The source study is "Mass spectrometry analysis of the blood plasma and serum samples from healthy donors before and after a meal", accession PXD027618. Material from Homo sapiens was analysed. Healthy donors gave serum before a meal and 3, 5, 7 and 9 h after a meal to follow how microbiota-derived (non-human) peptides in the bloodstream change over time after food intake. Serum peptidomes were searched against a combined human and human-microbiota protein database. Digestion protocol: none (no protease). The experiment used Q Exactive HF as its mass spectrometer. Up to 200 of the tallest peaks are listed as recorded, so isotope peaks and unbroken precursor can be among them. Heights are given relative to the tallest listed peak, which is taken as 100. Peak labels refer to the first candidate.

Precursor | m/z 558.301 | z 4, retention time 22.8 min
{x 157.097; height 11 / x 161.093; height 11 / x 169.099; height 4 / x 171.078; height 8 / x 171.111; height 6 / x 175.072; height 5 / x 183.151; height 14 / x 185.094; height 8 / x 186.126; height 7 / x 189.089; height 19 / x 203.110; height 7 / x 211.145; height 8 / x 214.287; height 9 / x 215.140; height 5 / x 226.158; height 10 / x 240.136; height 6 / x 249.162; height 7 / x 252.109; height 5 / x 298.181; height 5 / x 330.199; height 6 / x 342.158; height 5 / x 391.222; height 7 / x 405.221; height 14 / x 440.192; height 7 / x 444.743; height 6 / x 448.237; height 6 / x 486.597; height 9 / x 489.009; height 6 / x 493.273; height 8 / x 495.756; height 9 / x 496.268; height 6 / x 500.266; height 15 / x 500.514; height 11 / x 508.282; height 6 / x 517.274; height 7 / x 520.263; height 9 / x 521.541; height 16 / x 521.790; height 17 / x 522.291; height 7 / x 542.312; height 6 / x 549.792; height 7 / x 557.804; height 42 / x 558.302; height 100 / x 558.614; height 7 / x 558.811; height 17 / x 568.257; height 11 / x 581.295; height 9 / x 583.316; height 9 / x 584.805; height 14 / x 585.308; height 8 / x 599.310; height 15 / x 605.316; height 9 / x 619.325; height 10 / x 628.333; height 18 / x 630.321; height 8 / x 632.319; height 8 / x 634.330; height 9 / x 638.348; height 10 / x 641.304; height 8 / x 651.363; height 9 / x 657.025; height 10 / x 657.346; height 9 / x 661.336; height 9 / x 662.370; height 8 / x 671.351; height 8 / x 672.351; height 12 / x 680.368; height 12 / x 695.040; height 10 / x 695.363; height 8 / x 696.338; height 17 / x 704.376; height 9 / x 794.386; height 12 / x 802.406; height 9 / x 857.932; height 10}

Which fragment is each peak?
y3+ at 330.199, b2+ at 189.089, b4+ at 440.192, b5+ at 568.257, b6+ at 696.338, b7++ at 405.221, b11++ at 584.805, b12++ at 628.333, b13+++ at 448.237, b16++ at 857.932, b17+++ at 605.316, b18+++ at 634.330, b20+++ at 704.376, y2-H2O+ at 215.140, b2-H2O+ at 171.078, b12-H2O++ at 619.325, a2+ at 161.093, precursor++++ at 558.302, b11++ 13C at 585.308

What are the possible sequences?
TSNHQKISSGKSSPFKVSPLT (99%)

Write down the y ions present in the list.
y3.

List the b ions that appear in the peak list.
b2, b4, b5, b6, b7, b11, b12, b13, b16, b17, b18 and b20.

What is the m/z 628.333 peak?
At m/z 628.333: b12++, corresponding to the first 12 residues (TSNHQKISSGKS), charge 2+.